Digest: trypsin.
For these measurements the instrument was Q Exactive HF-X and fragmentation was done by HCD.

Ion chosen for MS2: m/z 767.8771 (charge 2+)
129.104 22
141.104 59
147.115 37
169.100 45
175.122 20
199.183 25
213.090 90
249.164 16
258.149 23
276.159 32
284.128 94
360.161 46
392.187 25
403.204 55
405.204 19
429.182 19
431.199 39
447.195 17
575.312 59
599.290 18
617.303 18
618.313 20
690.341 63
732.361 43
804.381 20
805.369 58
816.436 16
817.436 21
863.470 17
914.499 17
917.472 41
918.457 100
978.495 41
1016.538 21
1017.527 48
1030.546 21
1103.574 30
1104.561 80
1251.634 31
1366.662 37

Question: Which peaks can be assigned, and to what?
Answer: 147.115 y1 +K | 276.159 y2 +E | 405.204 y3 +E | 575.312 y5 +GL | 690.341 y6 +N[Deamidated] | 805.369 y7 +D | 918.457 y8 +L | 1017.527 y9 +V | 1104.561 y10 +S | 1251.634 y11 +F | 1366.662 y12 +D | 732.361 y13^2 +P | 169.100 b2 +AP | 284.128 b3 +D | 431.199 b4 +F | 617.303 b6 +SV | 129.104 y1-H2O | 258.149 y2-H2O | 599.290 b6-H2O | 141.104 a2 | 403.204 a4 | 213.090 PD internal | 360.161 PDF internal | 447.195 PDFS internal

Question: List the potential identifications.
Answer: APDFSVLDN[Deamidated]GLEEK
Certainty: very high, 99%